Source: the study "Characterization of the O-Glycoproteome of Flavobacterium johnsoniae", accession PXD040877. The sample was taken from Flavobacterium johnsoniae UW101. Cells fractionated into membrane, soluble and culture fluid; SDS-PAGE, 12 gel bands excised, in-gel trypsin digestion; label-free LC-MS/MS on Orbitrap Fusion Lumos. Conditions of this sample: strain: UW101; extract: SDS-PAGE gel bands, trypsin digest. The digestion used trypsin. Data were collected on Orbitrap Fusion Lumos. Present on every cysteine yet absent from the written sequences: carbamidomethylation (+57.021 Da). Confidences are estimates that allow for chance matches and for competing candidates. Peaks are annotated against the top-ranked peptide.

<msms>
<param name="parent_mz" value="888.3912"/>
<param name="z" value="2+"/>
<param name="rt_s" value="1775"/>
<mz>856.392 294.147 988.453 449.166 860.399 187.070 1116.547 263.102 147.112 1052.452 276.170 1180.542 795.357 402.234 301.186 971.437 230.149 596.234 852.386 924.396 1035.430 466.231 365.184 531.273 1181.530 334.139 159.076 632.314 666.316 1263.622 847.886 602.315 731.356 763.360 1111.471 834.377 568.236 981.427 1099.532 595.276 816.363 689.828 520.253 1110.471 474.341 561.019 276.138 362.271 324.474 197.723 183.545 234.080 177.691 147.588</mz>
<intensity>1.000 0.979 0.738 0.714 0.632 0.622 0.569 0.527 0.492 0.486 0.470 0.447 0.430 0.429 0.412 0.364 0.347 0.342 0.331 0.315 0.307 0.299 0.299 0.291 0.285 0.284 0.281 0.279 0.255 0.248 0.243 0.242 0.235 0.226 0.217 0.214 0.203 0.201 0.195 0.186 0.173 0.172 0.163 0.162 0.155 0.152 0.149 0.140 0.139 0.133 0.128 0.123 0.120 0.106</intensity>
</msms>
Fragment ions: 147.112 (y1 +K), 294.147 (y2 +M[Oxidation]), 365.184 (y3 +A), 466.231 (y4 +T), 595.276 (y5 +E), 666.316 (y6 +A), 795.357 (y7 +E), 924.396 (y8 +E), 1052.452 (y9 +Q), 1180.542 (y10 +K), 187.070 (b2 +GE), 334.139 (b3 +F), 449.166 (b4 +D), 596.234 (b5 +F), 852.386 (b7 +KQ), 981.427 (b8 +E), 1110.471 (b9 +E), 230.149 (y2-CH4SO), 276.138 (y2-H2O), 301.186 (y3-CH4SO), 402.234 (y4-CH4SO), 531.273 (y5-CH4SO), 602.315 (y6-CH4SO), 731.356 (y7-CH4SO), 860.399 (y8-CH4SO), 988.453 (y9-CH4SO), 1035.430 (y9-NH3), 1116.547 (y10-CH4SO), 1263.622 (y11-CH4SO), 834.377 (b7-H2O), 159.076 (a2), 568.236 (a5), 856.392 (prec-CH4SO++), 263.102 (int FD), 276.170 (int FK), 1111.471 (b9 13C)
Putative peptide: GEFDFKQEEAETAM[Oxidation]K (prob. 0.99)
Formula: C76H114N18O29S
Calculated mass: 1774.7720 Da
Explained intensity: 81%
Backbone bonds with an ion: 13 of 14
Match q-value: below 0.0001
From protein: DUF4407 domain-containing protein (Fjoh_1369, A5FK71)
Organism: Flavobacterium johnsoniae
Neutral mass: 1774.768 Da